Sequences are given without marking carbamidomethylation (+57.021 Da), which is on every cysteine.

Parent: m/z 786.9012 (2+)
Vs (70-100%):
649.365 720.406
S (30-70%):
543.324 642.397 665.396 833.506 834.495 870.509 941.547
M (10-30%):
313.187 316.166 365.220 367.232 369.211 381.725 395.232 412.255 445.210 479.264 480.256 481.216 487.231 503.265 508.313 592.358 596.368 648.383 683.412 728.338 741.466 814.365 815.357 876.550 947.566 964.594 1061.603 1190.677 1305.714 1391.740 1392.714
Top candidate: [Gln->pyro-Glu]-QEFPFAEVVPISAR - 90%
Calculated mass: 1571.7984 Da
Precursor error: -6.7 ppm
Intensity explained: 20%
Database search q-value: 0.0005
Protein: GTPase Era (era, Q1D5X6)
Protein positions: 148-161
Assigned peaks:
316.166: y3-NH3
543.324: y5
642.397: y6
741.466: y7
870.509: y8
941.547: y9
Probable second peptide in the scan: QLAVLASPLASNEDLLAGLNFAK (3+, m/z 785.77): b3 313.187, y3 365.220, b4 412.255, y4 479.264, b7 683.412, y7 720.406, b10 964.594, y10 1061.603

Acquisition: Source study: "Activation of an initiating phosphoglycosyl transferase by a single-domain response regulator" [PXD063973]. Species of origin: Myxococcus xanthus DK 1622. Recorded for this sample: strain: DK1622 background; material: cells. The digestion used trypsin. Recorded with HCD fragmentation (instrument: Orbitrap Exploris 480).